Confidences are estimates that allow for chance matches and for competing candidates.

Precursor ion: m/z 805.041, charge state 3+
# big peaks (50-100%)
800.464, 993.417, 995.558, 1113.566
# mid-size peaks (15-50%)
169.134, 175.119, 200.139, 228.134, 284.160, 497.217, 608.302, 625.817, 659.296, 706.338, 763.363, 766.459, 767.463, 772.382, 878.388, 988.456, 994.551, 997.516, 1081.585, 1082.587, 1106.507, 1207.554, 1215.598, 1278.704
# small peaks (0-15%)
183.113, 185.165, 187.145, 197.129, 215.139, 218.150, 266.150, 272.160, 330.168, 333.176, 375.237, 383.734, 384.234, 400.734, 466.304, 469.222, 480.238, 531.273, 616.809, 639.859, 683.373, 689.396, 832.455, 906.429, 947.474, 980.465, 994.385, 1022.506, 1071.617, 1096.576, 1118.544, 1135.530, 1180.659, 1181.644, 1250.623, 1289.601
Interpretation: SGKEEQLTDFATLDDGPEFDAK, secure
Modifications: none
Backbone bonds with an ion: 13 of 21
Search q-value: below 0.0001
Observed mass: 2412.101 Da
Order not fixed by the main ion series: S1-Q6, T8-D9, P17-E18, A21-K22
Peak assignments: 200.139 [y2-H2O], 218.150 [y2], 330.168 [LTD internal], 333.176 [y3], 480.238 [y4], 497.217 [y9 2+], 659.296 [b6], 706.338 [y6], 763.363 [y7], 772.382 [b7], 878.388 [y8], 988.456 [b9], 993.417 [y9], 1106.507 [y10], 1135.530 [b10], 1207.554 [y11], 1289.601 [b12-H2O]

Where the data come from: Sample source (organism): Maribacter sp. MAR_2009_72. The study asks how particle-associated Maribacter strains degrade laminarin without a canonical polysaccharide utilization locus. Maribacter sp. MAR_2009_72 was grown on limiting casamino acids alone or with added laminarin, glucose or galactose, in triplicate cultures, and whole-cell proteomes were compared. Recorded for this sample: strain: MAR_2009_72 (DSM 29384); material: cells; medium: HaHa_100V with 0.3 g/L casamino acids; treatment: galactose; dose: 2 g/L; time: harvest at OD600 0.25. Digest: trypsin. MS instrument: Q Exactive HF | fragmentation: HCD.